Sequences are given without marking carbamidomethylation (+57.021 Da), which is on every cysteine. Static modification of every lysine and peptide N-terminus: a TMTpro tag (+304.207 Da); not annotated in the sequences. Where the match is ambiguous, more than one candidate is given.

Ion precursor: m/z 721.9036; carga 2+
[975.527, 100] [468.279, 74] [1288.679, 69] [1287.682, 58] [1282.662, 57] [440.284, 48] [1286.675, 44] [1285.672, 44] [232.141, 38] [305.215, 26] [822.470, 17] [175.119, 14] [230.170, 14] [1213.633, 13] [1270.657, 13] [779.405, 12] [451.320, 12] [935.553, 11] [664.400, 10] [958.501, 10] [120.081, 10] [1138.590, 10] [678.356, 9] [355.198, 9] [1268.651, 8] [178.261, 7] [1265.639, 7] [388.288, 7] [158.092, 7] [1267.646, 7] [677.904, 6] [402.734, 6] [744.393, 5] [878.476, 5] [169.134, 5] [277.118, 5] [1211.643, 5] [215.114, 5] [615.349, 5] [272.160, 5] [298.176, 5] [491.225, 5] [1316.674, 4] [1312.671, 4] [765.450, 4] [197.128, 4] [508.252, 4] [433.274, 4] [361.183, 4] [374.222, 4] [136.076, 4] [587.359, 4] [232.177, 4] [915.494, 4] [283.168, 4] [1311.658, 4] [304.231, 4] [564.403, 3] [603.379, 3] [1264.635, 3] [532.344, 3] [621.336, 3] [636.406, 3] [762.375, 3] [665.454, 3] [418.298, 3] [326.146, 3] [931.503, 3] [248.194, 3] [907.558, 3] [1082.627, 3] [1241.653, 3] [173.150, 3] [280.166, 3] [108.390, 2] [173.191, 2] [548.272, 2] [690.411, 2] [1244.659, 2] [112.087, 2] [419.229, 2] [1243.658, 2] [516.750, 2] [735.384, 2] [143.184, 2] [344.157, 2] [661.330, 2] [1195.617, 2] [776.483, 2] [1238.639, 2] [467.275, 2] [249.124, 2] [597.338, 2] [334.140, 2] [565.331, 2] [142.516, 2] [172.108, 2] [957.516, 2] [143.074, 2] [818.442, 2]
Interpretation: YPVTGLFEGR
Conf.: 99%
Other candidates: none
Modifications: only the fixed ones; Chemical formula: C61[13C]7H104N14[15N]2O18; Theoretical neutral mass: 1441.7890 Da; Mass error: +2.5 ppm; Explained intensity: 49%; Protein match: Myomesin 2 (Myom2, Q14BI5); Observed mass: 1441.793 Da; Residues whose order the peaks leave open: none
Peak assignments:
- 175.119: y1+
- 232.141: y2+
- 361.183: y3+
- 508.252: y4+
- 621.336: y5+
- 678.356: y6+
- 779.405: y7+
- 878.476: y8+
- 975.527: y9+
- 468.279: b1+
- 565.331: b2+
- 664.400: b3+
- 765.450: b4+
- 822.470: b5+
- 935.553: b6+
- 1082.627: b7+
- 158.092: y1-NH3+
- 215.114: y2-NH3+
- 344.157: y3-NH3+
- 491.225: y4-NH3+
- 661.330: y6-NH3+
- 762.375: y7-NH3+
- 957.516: y9-H2O+
- 958.501: y9-NH3+
- 440.284: a1+
- 636.406: a3+
- 907.558: a6+
- 169.134: PV-CO internal
- 197.128: PV internal
- 249.124: FE-CO internal
- 272.160: TGL internal
- 277.118: FE internal
- 280.166: PVT-H2O internal
- 298.176: PVT internal
- 334.140: FEG internal
- 355.198: PVTG internal
- 419.229: TGLF internal
- 615.349: PVTGLF internal
- 112.087: imm(R-NH3)
- 120.081: imm(F)
- 136.076: imm(Y)
- 305.215: tag ion

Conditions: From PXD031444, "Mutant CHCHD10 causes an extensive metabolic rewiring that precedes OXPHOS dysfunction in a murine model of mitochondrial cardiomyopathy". The origin of the sample is Mus musculus. Conditions of this sample: material: heart. The digest was prepared with trypsin. Instrument: Orbitrap Fusion Lumos, HCD.